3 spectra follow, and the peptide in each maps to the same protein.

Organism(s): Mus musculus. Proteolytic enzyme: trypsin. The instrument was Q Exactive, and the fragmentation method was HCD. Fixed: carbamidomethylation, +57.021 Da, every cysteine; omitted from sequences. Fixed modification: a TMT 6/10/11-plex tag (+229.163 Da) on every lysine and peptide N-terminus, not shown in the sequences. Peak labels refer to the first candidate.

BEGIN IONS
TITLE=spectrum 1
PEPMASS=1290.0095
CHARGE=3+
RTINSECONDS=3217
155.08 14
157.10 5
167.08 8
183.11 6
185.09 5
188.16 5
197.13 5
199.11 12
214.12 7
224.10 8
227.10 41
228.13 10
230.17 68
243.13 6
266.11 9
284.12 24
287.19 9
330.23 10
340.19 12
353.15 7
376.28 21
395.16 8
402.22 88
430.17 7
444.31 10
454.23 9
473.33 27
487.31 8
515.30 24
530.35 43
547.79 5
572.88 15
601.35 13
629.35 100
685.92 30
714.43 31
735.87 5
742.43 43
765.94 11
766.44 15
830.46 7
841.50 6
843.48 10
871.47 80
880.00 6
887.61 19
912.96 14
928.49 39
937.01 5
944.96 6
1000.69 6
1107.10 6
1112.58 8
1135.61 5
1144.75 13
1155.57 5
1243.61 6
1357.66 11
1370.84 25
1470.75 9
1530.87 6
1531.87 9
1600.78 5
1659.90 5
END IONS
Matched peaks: 376.28: y1 +K | 473.33: y2 +P | 530.35: y3 +G | 887.61: y4 +K | 444.31: y4^2 | 1000.69: y5 +L | 1144.75: y7 +GS | 572.88: y7^2 | 1370.84: y9 +PE | 685.92: y9^2 | 1530.87: y10 +C | 765.94: y10^2 | 1659.90: y11 +E | 830.46: y11^2 | 880.00: y12^2 +V | 937.01: y13^2 +N | 287.19: b1 +G | 402.22: b2 +D | 515.30: b3 +I | 629.35: b4 +N | 742.43: b5 +I | 871.47: b6 +E | 928.49: b7 +G | 1112.58: b9 +PS | 1243.61: b10 +M | 1357.66: b11 +N | 1470.75: b12 +I | 487.31: a3 | 601.35: a4 | 714.43: a5 | 843.48: a6 | 155.08: internal GP | 157.10: internal PS-28 | 167.08: internal PS-18 | 185.09: internal PS | 199.11: internal PE-28 | 214.12: internal NV | 227.10: internal PE | 228.13: internal IN | 243.13: internal IE | 266.11: internal EGP-18 | 284.12: internal EGP | 340.19: internal PEL | 430.17: internal PSMN | 454.23: internal PELN | 841.50: internal PEGSLK | 230.17: tag ion | 766.44: y10^2+i | 1531.87: y10+i
Shortlist:
- GDINIEGPSMNIEGPELNVECPEGSLKGPK	99%

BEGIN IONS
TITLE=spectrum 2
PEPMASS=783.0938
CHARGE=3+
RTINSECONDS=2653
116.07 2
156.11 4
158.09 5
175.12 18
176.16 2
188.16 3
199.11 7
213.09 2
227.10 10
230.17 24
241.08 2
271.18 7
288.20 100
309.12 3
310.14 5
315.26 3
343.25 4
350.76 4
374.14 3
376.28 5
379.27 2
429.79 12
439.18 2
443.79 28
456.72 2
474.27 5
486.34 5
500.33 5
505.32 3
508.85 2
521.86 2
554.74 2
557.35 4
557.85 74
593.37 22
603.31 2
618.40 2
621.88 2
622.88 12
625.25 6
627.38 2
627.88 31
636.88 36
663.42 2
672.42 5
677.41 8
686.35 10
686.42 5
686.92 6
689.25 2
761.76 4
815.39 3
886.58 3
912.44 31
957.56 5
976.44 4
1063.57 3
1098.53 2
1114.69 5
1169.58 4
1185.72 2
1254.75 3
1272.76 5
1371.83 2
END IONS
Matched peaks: 175.12: y1 +R | 288.20: y2 +L | 474.27: y4 +AD | 603.31: y5 +E | 976.44: y8 +PEM(ox) | 343.25: b1 +L | 350.76: b2^2 +K | 379.27: b3^2 +G | 886.58: b4 +E | 443.79: b4^2 | 500.33: b5^2 +I | 1114.69: b6 +D | 557.85: b6^2 | 1185.72: b7 +A | 593.37: b7^2 | 1272.76: b8 +S | 636.88: b8^2 | 1371.83: b9 +V | 686.42: b9^2 | 158.09: y1-17 | 271.18: y2-17 | 686.35: y6-64 | 815.39: y7-64 | 912.44: y8-64 | 1169.58: y11-64 | 1254.75: b8-18 | 627.88: b8-18^2 | 677.41: b9-18^2 | 315.26: a1 | 761.76: p-64^3 | 199.11: internal PE-28 | 227.10: internal PE | 374.14: internal PEM(ox) | 689.25: internal PEM(ox)EAD | 230.17: tag ion | 686.92: b9^2+i
Shortlist:
- LKGEIDASVPEM(ox)EADLR	99%

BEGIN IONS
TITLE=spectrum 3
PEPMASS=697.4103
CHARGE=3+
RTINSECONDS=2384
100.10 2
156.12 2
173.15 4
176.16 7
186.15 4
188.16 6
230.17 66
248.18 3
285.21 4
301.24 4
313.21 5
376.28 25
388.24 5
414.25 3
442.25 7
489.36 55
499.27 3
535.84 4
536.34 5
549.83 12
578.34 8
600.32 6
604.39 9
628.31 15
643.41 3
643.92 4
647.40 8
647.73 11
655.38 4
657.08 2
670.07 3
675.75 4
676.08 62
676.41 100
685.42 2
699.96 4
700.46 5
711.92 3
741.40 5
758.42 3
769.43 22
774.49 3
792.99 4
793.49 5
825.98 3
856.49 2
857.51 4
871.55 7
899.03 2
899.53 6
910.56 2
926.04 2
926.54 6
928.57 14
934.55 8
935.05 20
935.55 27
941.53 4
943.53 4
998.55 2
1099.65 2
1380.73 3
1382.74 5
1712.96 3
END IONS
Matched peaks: 376.28: y1 +K | 489.36: y2 +I | 604.39: y3 +D | 774.49: y5 +GI | 871.55: y6 +P | 928.57: y7 +G | 643.41: y8^2 +K | 699.96: y9^2 +L | 792.99: y11^2 +GE | 857.51: y12^2 +E | 910.56: y7-18 | 442.25: b2-64 | 499.27: b3-64 | 628.31: b4-64 | 741.40: b5-64 | 676.08: p-64^3 | 230.17: tag ion | 643.92: y8^2+i | 676.41: p-64^3+i | 700.46: y9^2+i | 793.49: y11^2+i
Shortlist:
- M(ox)EGELKGPGIDIK	99%

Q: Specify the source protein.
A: AHNAK nucleoprotein (Ahnak, E9Q616).